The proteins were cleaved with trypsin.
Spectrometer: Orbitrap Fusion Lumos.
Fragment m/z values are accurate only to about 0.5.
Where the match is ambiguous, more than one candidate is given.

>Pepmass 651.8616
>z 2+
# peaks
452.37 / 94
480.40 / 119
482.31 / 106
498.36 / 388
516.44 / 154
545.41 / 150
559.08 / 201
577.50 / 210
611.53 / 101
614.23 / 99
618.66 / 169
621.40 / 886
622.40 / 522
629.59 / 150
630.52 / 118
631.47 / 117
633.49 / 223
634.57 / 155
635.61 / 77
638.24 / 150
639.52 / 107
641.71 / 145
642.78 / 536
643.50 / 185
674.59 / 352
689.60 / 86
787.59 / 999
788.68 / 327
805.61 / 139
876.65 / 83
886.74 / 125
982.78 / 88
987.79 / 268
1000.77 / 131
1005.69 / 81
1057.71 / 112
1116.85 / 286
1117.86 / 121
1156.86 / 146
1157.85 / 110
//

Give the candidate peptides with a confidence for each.
1) SVETVLEELGVK | 0.99

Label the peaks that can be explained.
545.41 (y5+); 674.59 (y6+); 787.59 (y7+); 886.74 (y8+); 987.79 (y9+); 1116.85 (y10+); 559.08 (y10++); 516.44 (b5+); 629.59 (b6+); 1000.77 (b9+); 1057.71 (b10+); 1156.86 (b11+); 498.36 (b5-H2O+); 611.53 (b6-H2O+); 982.78 (b9-H2O+); 642.78 (parent-H2O++); 788.68 (y7+ isotope); 1117.86 (y10+ isotope); 1157.85 (b11+ isotope)